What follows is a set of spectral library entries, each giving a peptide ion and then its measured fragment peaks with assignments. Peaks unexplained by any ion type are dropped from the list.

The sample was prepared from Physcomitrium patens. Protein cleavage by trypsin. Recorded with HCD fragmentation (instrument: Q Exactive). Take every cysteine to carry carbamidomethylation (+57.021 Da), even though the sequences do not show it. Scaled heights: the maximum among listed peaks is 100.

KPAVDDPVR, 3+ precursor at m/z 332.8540
112.088	17	R-17 immonium
175.119	62	y1
186.124	49	y3^2+
226.155	16	b2
256.177	57	y2-18
268.165	9	internal PAV
274.188	41	y2
279.181	20	b3-18
297.193	24	b3
371.240	100	y3
383.191	10	internal PAVD
396.259	28	b4
511.289	22	b5
P(correct): 0.99

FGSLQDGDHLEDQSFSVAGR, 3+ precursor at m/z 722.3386
101.071	10	Q immonium
110.072	8	H immonium
120.081	100	F immonium
177.101	10	a2
205.097	25	b2
216.098	10	internal QS
244.091	11	internal QD
274.119	14	b3-18
292.128	31	b3
303.176	12	y3
402.244	10	y4
489.278	18	y5
636.338	8	y6
673.327	11	y12^2+
816.869	14	y15^2+
851.447	15	y8
872.381	28	y16-17^2+
880.906	15	y16^2+
966.473	12	y9
980.945	15	y18^2+
1009.459	22	y19^2+
1095.499	16	y10
P(correct): 0.99

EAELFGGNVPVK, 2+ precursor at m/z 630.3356
102.055	39	a1
120.081	99	F immonium
129.102	28	y1-18
147.113	56	y1
173.092	27	a2
183.076	32	b2-18
201.087	60	b2
312.117	25	b3-18
330.129	53	b3
343.234	96	y3
670.389	100	y7
817.454	64	y8
P(correct): 0.99